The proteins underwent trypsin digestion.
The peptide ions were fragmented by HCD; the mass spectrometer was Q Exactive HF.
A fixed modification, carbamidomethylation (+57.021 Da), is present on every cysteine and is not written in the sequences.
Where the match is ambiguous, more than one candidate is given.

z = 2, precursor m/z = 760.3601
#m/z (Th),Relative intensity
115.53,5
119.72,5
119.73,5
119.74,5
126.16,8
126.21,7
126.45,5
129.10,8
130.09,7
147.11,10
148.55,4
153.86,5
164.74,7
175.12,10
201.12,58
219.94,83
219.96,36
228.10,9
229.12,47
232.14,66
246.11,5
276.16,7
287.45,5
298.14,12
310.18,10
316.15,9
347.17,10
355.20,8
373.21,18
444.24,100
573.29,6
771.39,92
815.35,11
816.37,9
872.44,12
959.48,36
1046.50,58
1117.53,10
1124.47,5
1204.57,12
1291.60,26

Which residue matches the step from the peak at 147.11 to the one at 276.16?
With a residue mass of 129.04, glutamate (E) matches the gap of 129.05.

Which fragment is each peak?
y4: 444.24
y7: 771.39
a2: 201.12
y10: 1046.50
b2: 229.12
y9: 959.48
y13: 1291.60
b3-H2O: 298.14
y12: 1204.57
y8: 872.44
y11: 1117.53
y1: 147.11
internal-SSA-H2O: 228.10
b3: 316.15
y1-H2O: 129.10
y2: 276.16
y1-NH3: 130.09
y5: 573.29
internal-SSA: 246.11

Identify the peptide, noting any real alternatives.
VESSASSTPTEPAEK [secure]

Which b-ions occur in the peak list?
b2 and b3.

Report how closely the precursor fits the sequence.
Since the calculated m/z is 760.3597, the error works out to +0.5 ppm.